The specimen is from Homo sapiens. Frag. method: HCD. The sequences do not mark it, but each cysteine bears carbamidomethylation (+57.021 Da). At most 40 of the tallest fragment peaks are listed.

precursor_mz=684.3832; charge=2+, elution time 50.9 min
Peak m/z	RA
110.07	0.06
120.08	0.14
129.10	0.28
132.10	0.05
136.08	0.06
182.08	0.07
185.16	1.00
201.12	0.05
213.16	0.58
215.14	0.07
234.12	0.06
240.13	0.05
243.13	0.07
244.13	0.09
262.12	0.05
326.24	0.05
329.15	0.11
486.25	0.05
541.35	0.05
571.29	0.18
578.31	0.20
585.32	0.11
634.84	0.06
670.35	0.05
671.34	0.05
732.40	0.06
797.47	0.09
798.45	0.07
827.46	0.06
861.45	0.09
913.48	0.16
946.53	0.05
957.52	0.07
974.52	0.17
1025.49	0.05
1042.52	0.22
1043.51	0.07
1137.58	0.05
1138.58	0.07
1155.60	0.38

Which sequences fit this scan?
VILEDKVKNFY [0.99]

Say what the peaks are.
immonium F at 120.08, immonium Y at 136.08, y1 at 182.08, a2 at 185.16, b2 at 213.16, internal-LE-CO at 215.14, internal-NF-CO at 234.12, internal-LE at 243.13, internal-DK at 244.13, internal-NF at 262.12, b3 at 326.24, y2 at 329.15, y4 at 571.29, y9++ at 578.31, b10-NH3++ at 585.32, y10++ at 634.84, y5 at 670.35, b7 at 797.47, y6 at 798.45, y7 at 913.48, y8-NH3 at 1025.49, y8 at 1042.52, y9-H2O at 1137.58, y9-NH3 at 1138.58, y9 at 1155.60

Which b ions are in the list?
b2, b3 and b7.